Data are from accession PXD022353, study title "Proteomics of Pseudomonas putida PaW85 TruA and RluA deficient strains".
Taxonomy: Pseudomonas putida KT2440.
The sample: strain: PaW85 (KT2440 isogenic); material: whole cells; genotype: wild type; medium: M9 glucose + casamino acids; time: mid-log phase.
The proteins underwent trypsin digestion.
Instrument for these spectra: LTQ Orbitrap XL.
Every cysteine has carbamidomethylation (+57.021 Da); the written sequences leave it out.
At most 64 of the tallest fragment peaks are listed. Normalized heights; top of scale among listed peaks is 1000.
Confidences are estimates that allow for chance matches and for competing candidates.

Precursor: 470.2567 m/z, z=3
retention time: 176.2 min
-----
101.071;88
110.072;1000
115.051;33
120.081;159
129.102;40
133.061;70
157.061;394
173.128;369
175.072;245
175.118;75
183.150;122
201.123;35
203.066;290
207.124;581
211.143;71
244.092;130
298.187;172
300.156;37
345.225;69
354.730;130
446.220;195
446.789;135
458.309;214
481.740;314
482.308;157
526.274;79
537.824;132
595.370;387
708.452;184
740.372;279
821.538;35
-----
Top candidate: SDDQAALLHLLGR
Assignment confidence: 0.99
Modified residues: none
Error: +0.9 ppm
Explained intensity: 55%
Backbone bonds with an ion: 9 of 12
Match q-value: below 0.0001
From protein: Transcriptional regulator, Cro/CI family (PP_4100, Q88FJ5)
Position in protein: 90-102
Species: Pseudomonas putida
Fragment annotation:
-----
101.071;88 (Imm-Q)
110.072;1000 (Imm-H)
115.051;33 (unassigned)
120.081;159 (unassigned)
129.102;40 (unassigned)
133.061;70 (unassigned)
157.061;394 (unassigned)
173.128;369 (unassigned)
175.072;245 (a2)
175.118;75 (y1)
183.150;122 (unassigned)
201.123;35 (unassigned)
203.066;290 (b2)
207.124;581 (unassigned)
211.143;71 (unassigned)
244.092;130 (DQ internal)
298.187;172 (y5^2+)
300.156;37 (unassigned)
345.225;69 (y3)
354.730;130 (y6^2+)
446.220;195 (unassigned)
446.789;135 (y8^2+)
458.309;214 (y4)
481.740;314 (unassigned)
482.308;157 (y9^2+)
526.274;79 (unassigned)
537.824;132 (y10-NH3^2+)
595.370;387 (y5)
708.452;184 (y6)
740.372;279 (unassigned)
821.538;35 (y7)
-----